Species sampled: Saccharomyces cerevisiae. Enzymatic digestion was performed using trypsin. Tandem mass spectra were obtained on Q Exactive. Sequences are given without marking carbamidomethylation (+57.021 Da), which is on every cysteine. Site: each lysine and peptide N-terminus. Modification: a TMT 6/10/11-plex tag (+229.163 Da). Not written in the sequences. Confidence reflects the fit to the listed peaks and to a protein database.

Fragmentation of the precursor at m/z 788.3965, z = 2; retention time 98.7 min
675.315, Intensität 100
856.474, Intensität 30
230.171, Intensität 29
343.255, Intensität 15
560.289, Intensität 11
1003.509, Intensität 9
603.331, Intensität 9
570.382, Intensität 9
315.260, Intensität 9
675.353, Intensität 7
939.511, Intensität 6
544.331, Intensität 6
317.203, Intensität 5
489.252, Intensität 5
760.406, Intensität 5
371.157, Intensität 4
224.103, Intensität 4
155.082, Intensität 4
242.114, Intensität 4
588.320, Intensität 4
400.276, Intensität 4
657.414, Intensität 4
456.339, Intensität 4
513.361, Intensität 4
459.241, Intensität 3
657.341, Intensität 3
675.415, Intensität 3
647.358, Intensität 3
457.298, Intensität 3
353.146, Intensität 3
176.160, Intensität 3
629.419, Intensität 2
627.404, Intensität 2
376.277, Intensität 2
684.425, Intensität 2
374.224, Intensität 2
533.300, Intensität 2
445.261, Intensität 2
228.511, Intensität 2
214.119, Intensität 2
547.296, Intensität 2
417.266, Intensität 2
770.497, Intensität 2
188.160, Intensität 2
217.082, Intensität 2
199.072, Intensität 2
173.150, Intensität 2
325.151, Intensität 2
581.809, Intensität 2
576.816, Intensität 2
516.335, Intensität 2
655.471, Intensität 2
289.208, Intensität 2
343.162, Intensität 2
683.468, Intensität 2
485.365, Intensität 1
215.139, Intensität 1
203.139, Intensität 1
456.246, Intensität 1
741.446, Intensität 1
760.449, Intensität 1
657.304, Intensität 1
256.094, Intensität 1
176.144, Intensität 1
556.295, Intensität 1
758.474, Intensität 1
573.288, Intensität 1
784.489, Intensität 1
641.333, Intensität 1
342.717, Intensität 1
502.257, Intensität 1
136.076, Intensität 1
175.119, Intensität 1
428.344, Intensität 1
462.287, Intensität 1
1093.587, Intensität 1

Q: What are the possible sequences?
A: LGLGGGGDM(ox)PGSELA - very strong

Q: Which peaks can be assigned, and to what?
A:
203.139	y2+ +LA
573.288	y6+
343.255	b1+ +L
400.276	b2+ +G
513.361	b3+ +L
570.382	b4+ +G
627.404	b5+ +G
684.425	b6+ +G
741.446	b7+ +G
856.474	b8+ +D
1003.509	b9+ +M(ox)
939.511	b9-CH4SO+
1093.587	b11-CH4SO+
315.260	a1+
485.365	a3+
224.103	int PGS-H2O
242.114	int PGS
371.157	int PGSE
230.171	intact tag

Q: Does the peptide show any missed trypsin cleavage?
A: The peptide contains none.

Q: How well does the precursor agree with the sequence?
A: From the calculated m/z, 788.3979, an error of -1.8 ppm follows.